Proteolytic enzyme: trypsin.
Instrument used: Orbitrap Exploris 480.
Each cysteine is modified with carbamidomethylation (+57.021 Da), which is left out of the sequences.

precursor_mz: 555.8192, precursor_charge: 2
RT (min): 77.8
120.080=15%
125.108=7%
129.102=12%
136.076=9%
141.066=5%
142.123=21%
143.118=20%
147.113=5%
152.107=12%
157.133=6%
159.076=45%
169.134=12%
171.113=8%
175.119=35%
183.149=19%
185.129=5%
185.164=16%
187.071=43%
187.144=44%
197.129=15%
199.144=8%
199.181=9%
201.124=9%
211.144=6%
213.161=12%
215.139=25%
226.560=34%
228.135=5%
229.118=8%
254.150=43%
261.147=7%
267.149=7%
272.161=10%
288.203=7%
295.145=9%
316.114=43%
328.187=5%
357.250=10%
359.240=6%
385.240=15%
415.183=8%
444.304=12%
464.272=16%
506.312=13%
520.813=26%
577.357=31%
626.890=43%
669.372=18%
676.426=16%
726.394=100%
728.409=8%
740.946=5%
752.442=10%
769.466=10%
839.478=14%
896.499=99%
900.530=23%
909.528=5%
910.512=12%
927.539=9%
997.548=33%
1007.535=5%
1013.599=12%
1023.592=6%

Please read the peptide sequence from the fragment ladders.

The precursor at m/z 555.8192 with charge 2+ has a neutral mass of 1109.624 Da.

y series, reading in from the C-terminus, initial value water plus a proton (19.018):
y1 175.119: +156.101 = R
y2 288.203: +113.084 = L/I
y3 359.240: +71.037 = A
y4 506.312: +147.072 = F
y5 669.372: +163.060 = Y
y6 726.394: +57.022 = G
y7 839.478: +113.084 = L/I
y8 896.499: +57.021 = G
y9 997.548: +101.049 = T
Between the last y ion and the whole peptide (MH+): 113.08 = L/I

For the b series, read from the N-terminus and start from a proton (1.007):
b2 215.139: +214.132 = maybe L/I + T; order not shown
b3 272.161: +57.022 = G

It matches LTGIGYFALR, which is 1109.623 Da by calculation. The steps do not tell L from I, so the letters chosen there are not shown by the ladders.

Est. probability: 99%
Fragment ions: Imm-F 120.080, Imm-Y 136.076, internal-TG-H2O 141.066, internal-GI-CO 143.118, internal-AL-CO 157.133, internal-TG 159.076, internal-GI 171.113, y1 175.119, internal-AL 185.129, a2 187.144, b2-H2O 197.129, b2 215.139, internal-GIG 228.135, b3-H2O 254.150, b3 272.161, y2 288.203, y3 359.240, y4 506.312, y5 669.372, y6 726.394, y7 839.478, y8 896.499, y9 997.548